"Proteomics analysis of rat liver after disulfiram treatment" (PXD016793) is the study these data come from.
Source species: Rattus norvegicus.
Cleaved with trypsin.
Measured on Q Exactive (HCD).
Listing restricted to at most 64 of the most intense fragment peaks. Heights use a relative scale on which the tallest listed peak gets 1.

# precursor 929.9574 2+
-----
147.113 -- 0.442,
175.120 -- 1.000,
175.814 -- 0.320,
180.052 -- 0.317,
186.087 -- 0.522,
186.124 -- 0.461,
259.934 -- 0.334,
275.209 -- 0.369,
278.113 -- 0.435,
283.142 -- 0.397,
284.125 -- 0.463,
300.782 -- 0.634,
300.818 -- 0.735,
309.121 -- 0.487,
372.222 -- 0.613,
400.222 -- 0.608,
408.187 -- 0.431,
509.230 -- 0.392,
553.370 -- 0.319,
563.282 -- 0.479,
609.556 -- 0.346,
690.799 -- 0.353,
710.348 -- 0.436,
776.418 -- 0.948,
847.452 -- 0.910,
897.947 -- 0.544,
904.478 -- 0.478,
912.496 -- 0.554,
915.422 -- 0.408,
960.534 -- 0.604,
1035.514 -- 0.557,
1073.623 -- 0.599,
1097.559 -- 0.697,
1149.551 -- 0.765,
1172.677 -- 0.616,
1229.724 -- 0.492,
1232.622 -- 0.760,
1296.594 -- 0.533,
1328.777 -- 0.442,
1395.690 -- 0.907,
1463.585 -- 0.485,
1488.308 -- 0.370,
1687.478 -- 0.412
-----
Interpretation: KGDVYFNSGDLLM[Oxidation]IDR [fairly high]
Chemical formula: C81H127N21O27S
Order taken from the database: K1-G2, D3-V4, S8-D15
Matched peaks: 175.120 y1 | 1395.690 y12-CH4SO | 1149.551 y10 | 1232.622 y11-CH4SO | 372.222 a4 | 400.222 b4 | 1035.514 y9 | 563.282 b5 | 284.125 b3-NH3 | 186.124 b2 | 710.348 b6 | 283.142 b3-H2O